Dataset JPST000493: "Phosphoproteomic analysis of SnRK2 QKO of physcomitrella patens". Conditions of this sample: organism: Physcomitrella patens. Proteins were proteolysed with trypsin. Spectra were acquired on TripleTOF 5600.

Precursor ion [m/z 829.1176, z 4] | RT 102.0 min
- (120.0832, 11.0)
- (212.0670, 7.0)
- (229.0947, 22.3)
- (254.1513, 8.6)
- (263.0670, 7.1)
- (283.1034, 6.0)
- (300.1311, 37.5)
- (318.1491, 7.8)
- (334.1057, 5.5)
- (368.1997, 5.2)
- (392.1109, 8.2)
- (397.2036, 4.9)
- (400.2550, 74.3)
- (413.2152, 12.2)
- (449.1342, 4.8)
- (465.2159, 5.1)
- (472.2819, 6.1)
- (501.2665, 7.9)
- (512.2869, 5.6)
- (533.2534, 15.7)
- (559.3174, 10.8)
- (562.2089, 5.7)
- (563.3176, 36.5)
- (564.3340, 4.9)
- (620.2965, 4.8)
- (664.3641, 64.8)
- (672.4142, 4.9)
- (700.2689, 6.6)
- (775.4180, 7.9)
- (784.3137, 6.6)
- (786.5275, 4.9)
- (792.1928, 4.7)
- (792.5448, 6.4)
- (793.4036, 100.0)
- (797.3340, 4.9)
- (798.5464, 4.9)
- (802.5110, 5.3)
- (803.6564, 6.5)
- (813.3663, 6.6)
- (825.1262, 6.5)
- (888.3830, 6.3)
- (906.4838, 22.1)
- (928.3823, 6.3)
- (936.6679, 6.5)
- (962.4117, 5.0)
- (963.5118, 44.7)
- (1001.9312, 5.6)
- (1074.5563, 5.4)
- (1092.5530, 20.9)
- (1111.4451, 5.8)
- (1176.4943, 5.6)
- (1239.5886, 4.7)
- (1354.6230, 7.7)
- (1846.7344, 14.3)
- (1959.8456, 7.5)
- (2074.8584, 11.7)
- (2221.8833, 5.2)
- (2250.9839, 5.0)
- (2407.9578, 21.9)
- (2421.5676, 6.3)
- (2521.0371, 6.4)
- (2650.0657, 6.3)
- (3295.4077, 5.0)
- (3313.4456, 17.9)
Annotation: y7 (793.4036), y4 (400.2550), y6 (664.3641), y9 (963.5118), b3 (300.1311), y5 (563.3176), b2 (229.0947), y8 (906.4838), b19 (2407.9578), y10 (1092.5530), parent (3313.4456), b14 (1846.7344), b4 (413.2152), b16 (2074.8584), immonium F (120.0832), internal-PGV (254.1513), internal-DM(+15.99)E (392.1109), y12 (1354.6230), b15 (1959.8456), internal-DM(+15.99) (263.0670), b2-NH3 (212.0670), b20 (2521.0371), b21 (2650.0657), b3-NH3 (283.1034), b17^2 (1111.4451), b5 (512.2869), internal-M(+15.99)EG (334.1057), y10-H2O (1074.5563), b17 (2221.8833), y7^2 (397.2036), y11^2 (620.2965), internal-DM(+15.99)EG (449.1342), y11 (1239.5886)
Ranking:
* NNAIVC(+305.07)NIGHFDNEIDM(+15.99)EGLETYPGVK - 0.75